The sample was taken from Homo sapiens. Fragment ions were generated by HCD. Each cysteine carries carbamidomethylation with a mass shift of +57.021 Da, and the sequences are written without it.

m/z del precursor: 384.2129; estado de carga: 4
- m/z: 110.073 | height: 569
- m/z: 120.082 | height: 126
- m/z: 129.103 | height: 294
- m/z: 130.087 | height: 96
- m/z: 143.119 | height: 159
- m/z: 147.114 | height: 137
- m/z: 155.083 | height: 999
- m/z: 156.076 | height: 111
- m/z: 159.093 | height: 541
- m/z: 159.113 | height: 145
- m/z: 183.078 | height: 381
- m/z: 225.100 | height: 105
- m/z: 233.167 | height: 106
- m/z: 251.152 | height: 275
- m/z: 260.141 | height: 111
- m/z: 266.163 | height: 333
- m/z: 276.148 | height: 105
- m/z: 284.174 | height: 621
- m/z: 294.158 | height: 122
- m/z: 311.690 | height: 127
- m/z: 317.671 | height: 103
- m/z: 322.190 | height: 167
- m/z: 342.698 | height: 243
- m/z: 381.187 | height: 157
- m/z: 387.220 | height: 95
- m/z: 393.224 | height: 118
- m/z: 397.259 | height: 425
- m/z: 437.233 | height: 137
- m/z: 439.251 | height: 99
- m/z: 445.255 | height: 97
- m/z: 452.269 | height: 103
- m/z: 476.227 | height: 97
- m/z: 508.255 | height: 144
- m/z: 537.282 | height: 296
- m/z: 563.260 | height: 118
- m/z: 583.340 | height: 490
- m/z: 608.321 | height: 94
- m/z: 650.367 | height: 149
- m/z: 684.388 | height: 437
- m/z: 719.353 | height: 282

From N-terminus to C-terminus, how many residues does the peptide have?
Residues: 14.

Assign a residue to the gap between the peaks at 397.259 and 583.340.
Here the gap is 186.081, a match for tryptophan (W) with its residue mass of 186.079.

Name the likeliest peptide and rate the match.
#1 EAGVHSVGLTWIHK (firm, 99%)

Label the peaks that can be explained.
  110.073 H immonium
  129.103 y1-H2O
  130.087 y1-NH3
  147.114 y1
  159.093 W immonium
  183.078 b2-H2O
  225.100 internal HS
  251.152 internal IH
  266.163 y2-H2O
  284.174 y2
  294.158 internal GVH
  342.698 y5 2+
  393.224 y10 3+
  397.259 y3
  437.233 internal WIH
  445.255 y12 3+
  476.227 b5-H2O
  563.260 b6-H2O
  583.340 y4
  684.388 y5
  719.353 b8-H2O

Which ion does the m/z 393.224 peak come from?
The peak at m/z 393.224 belongs to y10 3+, i.e. the last 10 residues (HSVGLTWIHK), charge 3+.

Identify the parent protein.
Nuclear pore complex protein Nup88 (NUP88, Q99567), residues 410 to 423.

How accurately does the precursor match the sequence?
The error is +8.2 ppm relative to the theoretical m/z of 384.2098.